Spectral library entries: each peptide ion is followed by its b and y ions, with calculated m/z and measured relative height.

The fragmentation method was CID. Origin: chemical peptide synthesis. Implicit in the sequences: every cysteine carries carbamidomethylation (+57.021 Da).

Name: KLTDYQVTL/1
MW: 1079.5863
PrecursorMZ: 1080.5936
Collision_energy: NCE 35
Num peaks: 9
343.234 20 b3
458.261 150 b4
621.324 140 b5
623.340 30 y5
749.383 210 b6
839.415 20 y7
848.451 999 b7
949.499 579 b8
952.499 20 y8

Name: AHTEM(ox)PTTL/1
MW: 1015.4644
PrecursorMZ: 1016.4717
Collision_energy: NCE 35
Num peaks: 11
310.151 20 b3
431.250 290 y4
439.194 140 b4
578.285 350 y5
586.229 999 b5
683.282 30 b6
707.328 50 y6
784.329 140 b7
808.376 280 y7
885.377 599 b8
945.435 80 y8

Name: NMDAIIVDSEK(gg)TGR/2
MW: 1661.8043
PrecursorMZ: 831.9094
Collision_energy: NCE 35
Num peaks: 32
246.091 50 b2
333.188 120 y3
361.118 120 b3
432.155 290 b4
453.717 10 y7^2+
503.252 10 y8^2+
545.239 390 b5
559.794 50 y9^2+
575.326 220 y4
616.336 40 y10^2+
651.854 80 y11^2+
658.323 340 b6
665.819 20 b11^2+
704.369 170 y5
709.368 190 y12^2+
716.343 40 b12^2+
744.854 40 b13^2+
757.391 220 b7
774.888 180 y13^2+
791.401 420 y6
872.418 70 b8
906.428 819 y7
959.450 50 b9
1005.496 949 y8
1088.493 30 b10
1118.580 999 y9
1231.664 200 y10
1302.701 80 y11
1330.631 90 b11
1417.728 60 y12
1431.678 50 b12
1488.700 30 b13